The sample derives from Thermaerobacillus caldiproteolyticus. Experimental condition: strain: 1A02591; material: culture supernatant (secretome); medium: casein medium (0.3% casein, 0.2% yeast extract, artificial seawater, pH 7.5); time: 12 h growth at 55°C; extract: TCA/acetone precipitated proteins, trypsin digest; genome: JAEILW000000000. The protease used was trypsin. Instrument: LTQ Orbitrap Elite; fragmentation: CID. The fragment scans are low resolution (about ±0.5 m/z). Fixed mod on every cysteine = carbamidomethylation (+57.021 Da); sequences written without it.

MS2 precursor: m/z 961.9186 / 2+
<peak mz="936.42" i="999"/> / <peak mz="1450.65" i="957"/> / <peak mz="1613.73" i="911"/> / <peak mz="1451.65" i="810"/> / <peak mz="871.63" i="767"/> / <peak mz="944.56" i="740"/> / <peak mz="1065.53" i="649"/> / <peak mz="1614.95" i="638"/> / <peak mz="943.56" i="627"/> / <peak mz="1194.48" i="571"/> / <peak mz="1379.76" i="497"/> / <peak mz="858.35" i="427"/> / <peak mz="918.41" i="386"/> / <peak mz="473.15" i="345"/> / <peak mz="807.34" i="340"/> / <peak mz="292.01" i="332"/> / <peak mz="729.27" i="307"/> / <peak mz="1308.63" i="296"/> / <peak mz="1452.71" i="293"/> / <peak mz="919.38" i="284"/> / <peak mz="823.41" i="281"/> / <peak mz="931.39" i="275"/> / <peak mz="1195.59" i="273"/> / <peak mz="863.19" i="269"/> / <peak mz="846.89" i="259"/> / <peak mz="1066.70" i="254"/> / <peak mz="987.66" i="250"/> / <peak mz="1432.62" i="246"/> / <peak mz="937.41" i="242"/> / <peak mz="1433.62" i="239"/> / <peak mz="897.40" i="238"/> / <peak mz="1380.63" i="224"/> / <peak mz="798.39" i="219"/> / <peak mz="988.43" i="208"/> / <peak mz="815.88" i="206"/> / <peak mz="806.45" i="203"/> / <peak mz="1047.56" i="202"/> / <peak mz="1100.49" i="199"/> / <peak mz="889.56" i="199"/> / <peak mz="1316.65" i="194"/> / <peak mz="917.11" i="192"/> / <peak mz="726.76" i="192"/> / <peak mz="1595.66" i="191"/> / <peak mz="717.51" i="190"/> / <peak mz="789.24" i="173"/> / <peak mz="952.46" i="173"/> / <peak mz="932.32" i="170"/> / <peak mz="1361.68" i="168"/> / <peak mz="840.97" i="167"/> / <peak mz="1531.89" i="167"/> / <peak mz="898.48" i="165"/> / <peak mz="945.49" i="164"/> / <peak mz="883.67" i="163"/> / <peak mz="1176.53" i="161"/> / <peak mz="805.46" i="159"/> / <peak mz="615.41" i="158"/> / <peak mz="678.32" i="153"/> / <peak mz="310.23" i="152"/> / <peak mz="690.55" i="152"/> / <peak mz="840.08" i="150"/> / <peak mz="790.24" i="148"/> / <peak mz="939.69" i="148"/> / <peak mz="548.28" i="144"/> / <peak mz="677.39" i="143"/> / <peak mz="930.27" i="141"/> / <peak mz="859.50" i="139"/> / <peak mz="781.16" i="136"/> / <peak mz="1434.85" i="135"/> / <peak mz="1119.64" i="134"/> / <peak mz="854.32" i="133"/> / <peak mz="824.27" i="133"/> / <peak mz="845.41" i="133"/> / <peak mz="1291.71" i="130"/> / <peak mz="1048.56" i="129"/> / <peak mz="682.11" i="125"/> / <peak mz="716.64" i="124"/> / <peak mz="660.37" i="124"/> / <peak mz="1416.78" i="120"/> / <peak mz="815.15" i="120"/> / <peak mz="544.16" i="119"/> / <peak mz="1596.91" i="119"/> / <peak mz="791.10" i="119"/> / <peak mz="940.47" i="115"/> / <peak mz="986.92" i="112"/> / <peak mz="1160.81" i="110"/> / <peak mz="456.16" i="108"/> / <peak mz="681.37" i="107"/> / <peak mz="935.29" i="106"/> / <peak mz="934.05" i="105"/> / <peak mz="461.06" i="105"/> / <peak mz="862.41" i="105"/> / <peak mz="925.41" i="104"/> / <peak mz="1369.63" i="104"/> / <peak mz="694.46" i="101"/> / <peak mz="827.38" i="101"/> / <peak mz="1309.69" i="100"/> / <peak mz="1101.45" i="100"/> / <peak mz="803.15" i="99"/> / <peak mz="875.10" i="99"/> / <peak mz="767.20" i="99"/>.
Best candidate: EDFSKSELEENAAYQY
Reliability: 0.99
Explained intensity: 53%
Specificity: one end was not made by the enzyme
Order not fixed by the main ion series: F3-K5
Assignments:
| m/z | ion |
|---|---|
| 310.23 | y2 |
| 456.16 | y3-NH3 |
| 473.15 | y3 |
| 544.16 | y4 |
| 615.41 | y5 |
| 677.39 | b6-NH3 |
| 694.46 | b6 |
| 729.27 | y6 |
| 807.34 | b14(2+) |
| 823.41 | b7 |
| 824.27 | b7 isotope |
| 840.08 | y14(2+) |
| 858.35 | y7 |
| 859.50 | y7 isotope |
| 871.63 | b15(2+) |
| 897.40 | y15(2+) |
| 918.41 | b8-H2O |
| 936.42 | b8 |
| 937.41 | b8 isotope |
| 1047.56 | b9-H2O |
| 1048.56 | b9-H2O isotope |
| 1065.53 | b9 |
| 1066.70 | b9 isotope |
| 1100.49 | y9 |
| 1101.45 | y9 isotope |
| 1176.53 | b10-H2O |
| 1194.48 | b10 |
| 1195.59 | b10 isotope |
| 1308.63 | b11 |
| 1309.69 | b11 isotope |
| 1316.65 | y11 |
| 1361.68 | b12-H2O |
| 1379.76 | b12 |
| 1380.63 | b12 isotope |
| 1432.62 | b13-H2O |
| 1450.65 | b13 |
| 1451.65 | b13 isotope |
| 1595.66 | b14-H2O |
| 1613.73 | b14 |